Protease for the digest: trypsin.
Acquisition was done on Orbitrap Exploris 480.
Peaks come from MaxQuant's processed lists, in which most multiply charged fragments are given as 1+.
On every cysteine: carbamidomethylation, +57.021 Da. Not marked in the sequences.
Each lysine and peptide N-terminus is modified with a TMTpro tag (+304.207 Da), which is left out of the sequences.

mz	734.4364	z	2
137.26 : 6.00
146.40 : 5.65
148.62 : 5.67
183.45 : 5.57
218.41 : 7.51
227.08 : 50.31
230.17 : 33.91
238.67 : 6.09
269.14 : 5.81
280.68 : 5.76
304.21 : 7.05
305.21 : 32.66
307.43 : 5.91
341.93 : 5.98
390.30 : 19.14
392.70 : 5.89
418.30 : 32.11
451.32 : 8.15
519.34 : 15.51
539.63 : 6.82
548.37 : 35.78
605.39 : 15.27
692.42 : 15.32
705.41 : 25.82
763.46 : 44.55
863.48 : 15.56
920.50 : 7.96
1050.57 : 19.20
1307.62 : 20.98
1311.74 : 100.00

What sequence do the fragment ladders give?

The 2+ precursor at m/z 734.4364 corresponds to a neutral mass of 1466.858 Da.

Reading the y ions from the C-terminus, with water plus a proton (19.018) as the start:
y1 451.32: +432.30 = K(+304.21)
y2 548.37: +97.05 = P
y3 605.39: +57.02 = G
y4 692.42: +87.03 = S
y5 763.46: +71.04 = A
y ion 1050.57: +287.11 = perhaps T + W (order unknown)
What is left from the last y ion to MH+: 417.30 = L/I with the terminal +304.21

The b ladder begins at 1.007 (a proton) and is read from the N-terminus:
b1 418.30: +417.29 = L/I with the terminal +304.21
b2 519.34: +101.04 = T
b ion 705.41: +186.07 = perhaps W, or A + D, or E + G (order unknown)
b ion 863.48: +158.07 = perhaps A + S, or G + T (order unknown)
b ion 920.50: +57.02 = G
Subtract the last b ion from the whole peptide (MH+, less water): 529.35 = perhaps K(+304.21) + P (order unknown)

Combined: LT[gap 186.07]ASGPK. These steps give only the mass of each gap. L stands for leucine or isoleucine, which have the same mass.

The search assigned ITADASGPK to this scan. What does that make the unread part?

Gap 186.07 -> AD (186.064)
Its calculated mass is 1466.859 Da, and the precursor gives 1466.858.

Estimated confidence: firm, 99%
Fragment matches: 305.21 [tag ion], 390.30 [a1], 418.30 [b1], 451.32 [y1], 519.34 [b2], 548.37 [y2], 605.39 [y3], 692.42 [y4], 705.41 [b4], 763.46 [y5], 863.48 [b6], 920.50 [b7], 1050.57 [y8]